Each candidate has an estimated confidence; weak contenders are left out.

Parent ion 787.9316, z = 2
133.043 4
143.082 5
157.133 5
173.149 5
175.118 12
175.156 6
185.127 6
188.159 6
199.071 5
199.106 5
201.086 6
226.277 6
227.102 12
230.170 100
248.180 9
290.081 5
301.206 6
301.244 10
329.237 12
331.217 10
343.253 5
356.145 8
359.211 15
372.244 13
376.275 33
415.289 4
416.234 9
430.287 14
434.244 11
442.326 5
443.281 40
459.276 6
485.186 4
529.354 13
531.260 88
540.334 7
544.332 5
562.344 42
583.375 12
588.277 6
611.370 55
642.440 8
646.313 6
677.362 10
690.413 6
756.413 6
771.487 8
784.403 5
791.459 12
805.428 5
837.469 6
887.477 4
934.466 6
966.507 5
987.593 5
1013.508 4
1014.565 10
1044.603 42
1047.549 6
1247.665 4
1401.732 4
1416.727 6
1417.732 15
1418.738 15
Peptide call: [TMT6plex]-EGN[Deamidated]GPVTQWK[TMT6plex]
Assignment confidence: 0.99
Modified residues: a TMT 6/10/11-plex tag on the N-terminus, deamidation on N3 and a TMT 6/10/11-plex tag on K10
Formula: C65[13C]8H113N15[15N]2O21
Calculated monoisotopic mass: 1573.8506 Da
Error: -1.2 ppm
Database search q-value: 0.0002
Protein: Spindlin-1 (SPIN1, Q9Y657)
Measured neutral mass: 1573.849 Da
Order not fixed by the main ion series: P5-V6
Ions assigned:
376.28 → y1
690.41 → y3
791.46 → y4
1044.60 → y7
359.21 → b1
416.23 → b2
531.26 → b3
588.28 → b4
784.40 → b6
1013.51 → b8
331.22 → a1
230.17 → whole tag

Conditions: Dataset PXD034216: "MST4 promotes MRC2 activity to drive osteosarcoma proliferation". The sample derives from Homo sapiens. enzyme=trypsin. The instrument was Orbitrap Fusion, and the fragmentation method was HCD.